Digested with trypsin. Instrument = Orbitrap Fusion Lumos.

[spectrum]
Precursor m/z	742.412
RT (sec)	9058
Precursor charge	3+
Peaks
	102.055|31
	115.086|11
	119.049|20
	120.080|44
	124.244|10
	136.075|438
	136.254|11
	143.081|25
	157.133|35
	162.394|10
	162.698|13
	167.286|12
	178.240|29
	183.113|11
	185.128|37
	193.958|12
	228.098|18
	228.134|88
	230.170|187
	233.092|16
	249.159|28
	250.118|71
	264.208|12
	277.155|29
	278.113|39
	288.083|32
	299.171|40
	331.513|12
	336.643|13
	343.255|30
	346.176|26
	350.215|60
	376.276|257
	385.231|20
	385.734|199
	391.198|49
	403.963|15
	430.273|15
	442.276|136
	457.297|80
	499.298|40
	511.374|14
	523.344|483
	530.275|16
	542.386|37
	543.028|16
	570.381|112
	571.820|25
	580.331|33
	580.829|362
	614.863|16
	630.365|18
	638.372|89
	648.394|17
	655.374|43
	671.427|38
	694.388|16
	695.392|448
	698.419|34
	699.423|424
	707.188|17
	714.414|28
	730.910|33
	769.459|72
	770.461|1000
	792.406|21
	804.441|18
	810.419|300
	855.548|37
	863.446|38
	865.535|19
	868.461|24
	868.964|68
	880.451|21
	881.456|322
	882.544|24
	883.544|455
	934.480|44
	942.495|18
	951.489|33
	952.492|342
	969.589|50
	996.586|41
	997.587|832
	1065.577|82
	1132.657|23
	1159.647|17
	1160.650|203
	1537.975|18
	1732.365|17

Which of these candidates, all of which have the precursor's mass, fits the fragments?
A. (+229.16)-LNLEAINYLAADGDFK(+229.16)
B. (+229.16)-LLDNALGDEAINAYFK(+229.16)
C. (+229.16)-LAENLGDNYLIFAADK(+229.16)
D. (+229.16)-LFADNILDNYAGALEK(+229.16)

Answer: A
Matched b and y fragment ions: 16 for A, 3 for B, 4 for C and 3 for D.

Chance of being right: 0.99
Ion assignments:
- b(5), 770.461
- b(7), 997.587
- y(2), 523.344
- b(6), 883.544
- y(4), 695.392
- imm(Y), 136.075
- b(4), 699.423
- y(7), 952.492
- y(6), 881.456
- y(5), 810.419
- y(1), 376.276
- b(8), 1160.650
- intact tag, 230.170
- b(3), 570.381
- y(3), 638.372
- int(NL), 228.134
- y(8), 1065.577
- b(2), 457.297
- int(NY-CO), 250.118
- a(7), 969.589
- int(INY), 391.198
- imm(F), 120.080
- y(7)-H2O, 934.480
- int(AIN), 299.171
- int(NY), 278.113
- a(4), 671.427
- y(6)-H2O, 863.446
- a(3), 542.386
- a(6), 855.548
- int(AI), 185.128
- int(AI-CO), 157.133
- int(DGD), 288.083
- imm(E), 102.055
- b(1), 343.255
- int(YL), 277.155
- int(YL-CO), 249.159
- int(AA), 143.081
- a(8), 1132.657
- y(5)-H2O, 792.406
- b(6)-H2O, 865.535
- int(AA-CO), 115.086